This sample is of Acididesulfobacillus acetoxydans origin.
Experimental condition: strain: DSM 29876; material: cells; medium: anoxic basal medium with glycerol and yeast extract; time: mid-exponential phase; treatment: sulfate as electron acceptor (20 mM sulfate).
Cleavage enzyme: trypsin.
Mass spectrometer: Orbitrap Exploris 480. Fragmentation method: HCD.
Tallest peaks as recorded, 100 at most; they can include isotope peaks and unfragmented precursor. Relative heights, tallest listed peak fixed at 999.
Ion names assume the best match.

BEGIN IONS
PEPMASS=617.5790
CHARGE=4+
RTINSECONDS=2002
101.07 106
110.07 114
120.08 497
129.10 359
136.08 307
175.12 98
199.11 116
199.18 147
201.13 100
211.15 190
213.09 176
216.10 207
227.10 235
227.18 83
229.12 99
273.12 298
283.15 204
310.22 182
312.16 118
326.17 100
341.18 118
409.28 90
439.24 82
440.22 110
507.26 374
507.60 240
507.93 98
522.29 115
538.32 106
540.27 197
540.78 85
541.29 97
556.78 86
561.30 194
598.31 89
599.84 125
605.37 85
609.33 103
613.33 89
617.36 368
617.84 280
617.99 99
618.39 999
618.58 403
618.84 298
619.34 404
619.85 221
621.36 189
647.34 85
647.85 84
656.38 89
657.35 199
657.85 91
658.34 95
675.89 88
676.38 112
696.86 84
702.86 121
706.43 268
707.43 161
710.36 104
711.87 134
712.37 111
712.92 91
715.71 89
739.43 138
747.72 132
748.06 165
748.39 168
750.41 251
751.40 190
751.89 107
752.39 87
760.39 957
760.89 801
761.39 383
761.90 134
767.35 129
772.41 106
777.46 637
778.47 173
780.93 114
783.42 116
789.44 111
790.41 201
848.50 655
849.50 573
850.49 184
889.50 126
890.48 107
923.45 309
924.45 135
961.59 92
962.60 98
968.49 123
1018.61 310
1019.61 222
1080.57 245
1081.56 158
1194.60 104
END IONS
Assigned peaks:
739.43 y5
1080.57 y8 +PED
540.78 y8++
1194.60 y9 +N
647.34 y10++ +V
711.87 y11++ +E
760.39 y12++ +P
507.26 y12+++
676.38 y17+++
229.12 b2 +LD
326.17 b3 +P
540.27 b5 +DV
750.41 b7 +PL
129.10 y1-H2O
609.33 y4-NH3
702.86 y11-H2O++
751.89 y12-NH3++
201.13 a2
613.33 precursor-NH3++++
310.22 int VPL
312.16 int PDV
409.28 int VPLV
440.22 int PEVN
522.29 int PDVPL
621.36 int PDVPLV
110.07 imm H
507.60 y12+++ isotope
507.93 y12+++ 2nd isotope
541.29 y8++ isotope
647.85 y10++ isotope
712.37 y11++ isotope
752.39 y12-NH3++ isotope
760.89 y12++ isotope
761.39 y12++ 2nd isotope
761.90 y12++ 3rd isotope
Candidate peptides: {"LDPDVPLVVPEVNPEDIRWHK": "probable, 90%"}
Theoretical neutral mass: 2466.2907 Da; Precursor error: -1.5 ppm; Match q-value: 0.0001; Protein match: Aspartate-semialdehyde dehydrogenase (asd, A0A8S0WH87); Protein positions: 98-118; Taxon: Acididesulfobacillus acetoxydans; Measured neutral mass: 2466.287 Da; Order taken from the database: L1-D2, P6-L7, P14-D16, I17-K21
Likely co-fragmented peptide: TNGLAATLAFVR (2+, m/z 617.35): y1 175.12, b2 216.10, b3 273.12, y6 706.43, y8 848.50, y9 961.59, y10 1018.61